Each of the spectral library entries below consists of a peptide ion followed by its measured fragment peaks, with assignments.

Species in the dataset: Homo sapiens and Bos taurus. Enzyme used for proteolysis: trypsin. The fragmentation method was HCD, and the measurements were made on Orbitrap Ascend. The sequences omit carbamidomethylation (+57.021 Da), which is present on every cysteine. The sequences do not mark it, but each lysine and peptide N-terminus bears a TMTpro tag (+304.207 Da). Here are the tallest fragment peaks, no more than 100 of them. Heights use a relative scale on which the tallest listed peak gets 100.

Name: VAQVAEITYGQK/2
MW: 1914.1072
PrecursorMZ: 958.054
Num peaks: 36
167.032 6
230.168 30
277.298 6
305.210 19 cleaved tag
376.284 9 a1
404.282 34 b1
451.317 29 y1
475.315 17 b2
579.365 10 y2
603.373 25 b3
636.393 24 y3
637.419 10
702.440 20 b4
738.114 6
773.466 9 b5
799.427 14
833.094 7
850.451 6
900.510 20 y5
901.499 12
902.509 23 b6
903.494 12
925.034 12
925.511 17
926.002 59
949.544 20 precursor-NH3++
1015.601 18 b7
1098.679 8
1213.652 10 y8
1214.671 12
1280.708 8
1512.814 15
1695.893 13
1759.923 66
1760.981 100
1762.006 23
ID confidence: high